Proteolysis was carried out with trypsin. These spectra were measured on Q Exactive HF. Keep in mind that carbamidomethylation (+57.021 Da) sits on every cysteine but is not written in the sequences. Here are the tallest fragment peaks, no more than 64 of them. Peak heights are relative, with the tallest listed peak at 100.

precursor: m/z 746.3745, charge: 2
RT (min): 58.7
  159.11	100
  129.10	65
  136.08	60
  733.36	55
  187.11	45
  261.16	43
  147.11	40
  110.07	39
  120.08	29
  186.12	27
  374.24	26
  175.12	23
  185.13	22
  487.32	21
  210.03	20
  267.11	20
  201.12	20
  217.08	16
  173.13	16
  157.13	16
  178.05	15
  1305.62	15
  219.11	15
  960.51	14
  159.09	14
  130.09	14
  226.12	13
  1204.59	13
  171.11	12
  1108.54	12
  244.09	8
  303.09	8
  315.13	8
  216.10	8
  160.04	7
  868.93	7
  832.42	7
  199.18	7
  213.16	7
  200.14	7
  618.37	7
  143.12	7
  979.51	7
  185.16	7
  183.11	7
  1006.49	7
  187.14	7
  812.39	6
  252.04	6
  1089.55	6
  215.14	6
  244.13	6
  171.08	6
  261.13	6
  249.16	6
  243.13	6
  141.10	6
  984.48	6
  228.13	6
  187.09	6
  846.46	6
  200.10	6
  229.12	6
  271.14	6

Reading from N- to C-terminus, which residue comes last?
Lysine, K.

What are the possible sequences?
SVTDENDLMIINK
Confidence in the match: 99%

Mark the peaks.
y1-H2O at 129.10; y1-NH3 at 130.09; y1 at 147.11; a2 at 159.11; b2 at 187.11; y2-NH3 at 244.13; y2 at 261.16; y3 at 374.24; y4 at 487.32; y5 at 618.37; y7 at 846.46; y8 at 960.51; y9 at 1089.55; y10 at 1204.59; y11 at 1305.62

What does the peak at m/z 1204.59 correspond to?
For m/z 1204.59, the assignment is y10: the last 10 residues (DENDLMIINK), charge 1+.